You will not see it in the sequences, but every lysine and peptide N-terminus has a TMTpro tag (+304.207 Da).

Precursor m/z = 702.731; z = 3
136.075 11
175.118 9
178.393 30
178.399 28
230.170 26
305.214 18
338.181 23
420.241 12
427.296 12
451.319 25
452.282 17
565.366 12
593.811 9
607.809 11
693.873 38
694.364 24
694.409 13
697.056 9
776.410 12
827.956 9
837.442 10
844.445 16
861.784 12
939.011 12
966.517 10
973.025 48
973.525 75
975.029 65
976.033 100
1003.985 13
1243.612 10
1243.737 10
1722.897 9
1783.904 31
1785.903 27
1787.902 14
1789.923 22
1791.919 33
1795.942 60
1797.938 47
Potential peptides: {"FLEQQNQVLQTK plus a sodium ion in place of a proton (+21.982 Da), site not determined": "doubtful, 35%"}
Neutral mass: 2105.171 Da
Peaks accounted for:
136.075 11 unassigned
175.118 9 unassigned
178.393 30 unassigned
178.399 28 unassigned
230.170 26 unassigned
305.214 18 tag ion
338.181 23 unassigned
420.241 12 unassigned
427.296 12 unassigned
451.319 25 y1
452.282 17 b1
565.366 12 b2
593.811 9 unassigned
607.809 11 unassigned
693.873 38 unassigned
694.364 24 unassigned
694.409 13 unassigned
697.056 9 precursor-NH3(3+)
776.410 12 unassigned
827.956 9 y11(2+)
837.442 10 unassigned
844.445 16 b4
861.784 12 unassigned
939.011 12 unassigned
966.517 10 unassigned
973.025 48 unassigned
973.525 75 unassigned
975.029 65 unassigned
976.033 100 unassigned
1003.985 13 unassigned
1243.612 10 unassigned
1243.737 10 unassigned
1722.897 9 unassigned
1783.904 31 unassigned
1785.903 27 unassigned
1787.902 14 unassigned
1789.923 22 unassigned
1791.919 33 unassigned
1795.942 60 unassigned
1797.938 47 unassigned

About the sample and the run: The sample was sourced from Saccharomyces cerevisiae. The peptides come from proteins digested with trypsin. Fragmentation type: HCD.